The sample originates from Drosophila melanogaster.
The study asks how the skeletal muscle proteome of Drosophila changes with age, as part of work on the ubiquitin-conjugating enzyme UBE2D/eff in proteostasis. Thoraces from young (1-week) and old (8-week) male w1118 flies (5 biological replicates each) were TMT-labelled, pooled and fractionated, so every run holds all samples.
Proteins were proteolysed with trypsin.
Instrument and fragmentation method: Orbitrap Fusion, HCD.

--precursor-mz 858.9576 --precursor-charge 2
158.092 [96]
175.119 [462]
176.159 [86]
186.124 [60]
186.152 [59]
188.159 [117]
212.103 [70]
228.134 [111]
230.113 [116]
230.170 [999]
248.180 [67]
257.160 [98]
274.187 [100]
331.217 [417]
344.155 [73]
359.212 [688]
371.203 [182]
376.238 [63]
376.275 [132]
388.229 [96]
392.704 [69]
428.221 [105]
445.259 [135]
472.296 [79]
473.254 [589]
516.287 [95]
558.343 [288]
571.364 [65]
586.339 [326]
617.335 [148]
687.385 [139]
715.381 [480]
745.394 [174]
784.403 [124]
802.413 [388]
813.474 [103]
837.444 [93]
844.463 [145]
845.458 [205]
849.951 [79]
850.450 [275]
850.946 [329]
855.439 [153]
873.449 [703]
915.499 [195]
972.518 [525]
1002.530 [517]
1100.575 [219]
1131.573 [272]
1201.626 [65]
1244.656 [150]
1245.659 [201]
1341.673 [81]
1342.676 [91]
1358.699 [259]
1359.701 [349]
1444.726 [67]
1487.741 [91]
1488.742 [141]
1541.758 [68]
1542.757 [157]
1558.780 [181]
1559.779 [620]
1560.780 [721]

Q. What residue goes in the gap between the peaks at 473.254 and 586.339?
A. Delta = 113.085; match: leucine or isoleucine (L/I) (residue mass 113.084).

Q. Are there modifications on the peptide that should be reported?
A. Yes - a TMT 6/10/11-plex tag on the N-terminus.

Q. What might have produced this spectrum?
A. [TMT6plex]-ENLESAVQTQNVR, confident

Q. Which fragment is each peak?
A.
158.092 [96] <y1-NH3>
175.119 [462] <y1>
176.159 [86] <?>
186.124 [60] <?>
186.152 [59] <?>
188.159 [117] <?>
212.103 [70] <int. QT-H2O>
228.134 [111] <int. NL>
230.113 [116] <int. QT>
230.170 [999] <tag ion>
248.180 [67] <?>
257.160 [98] <y2-NH3>
274.187 [100] <y2>
331.217 [417] <a1>
344.155 [73] <int. TQN>
359.212 [688] <b1>
371.203 [182] <y3-NH3>
376.238 [63] <?>
376.275 [132] <?>
388.229 [96] <y3>
392.704 [69] <?>
428.221 [105] <?>
445.259 [135] <a2>
472.296 [79] <?>
473.254 [589] <b2>
516.287 [95] <y4>
558.343 [288] <a3>
571.364 [65] <?>
586.339 [326] <b3>
617.335 [148] <y5>
687.385 [139] <a4>
715.381 [480] <b4>
745.394 [174] <y6>
784.403 [124] <b5-H2O>
802.413 [388] <b5>
813.474 [103] <?>
837.444 [93] <?>
844.463 [145] <y7>
845.458 [205] <a6>
849.951 [79] <precursor-H2O++>
850.450 [275] <precursor-NH3++>
850.946 [329] <precursor-NH3++ isotope>
855.439 [153] <b6-H2O>
873.449 [703] <b6>
915.499 [195] <y8>
972.518 [525] <b7>
1002.530 [517] <y9>
1100.575 [219] <b8>
1131.573 [272] <y10>
1201.626 [65] <b9>
1244.656 [150] <y11>
1245.659 [201] <y11 isotope>
1341.673 [81] <y12-NH3>
1342.676 [91] <y12-NH3 isotope>
1358.699 [259] <y12>
1359.701 [349] <y12 isotope>
1444.726 [67] <?>
1487.741 [91] <?>
1488.742 [141] <?>
1541.758 [68] <?>
1542.757 [157] <?>
1558.780 [181] <?>
1559.779 [620] <?>
1560.780 [721] <?>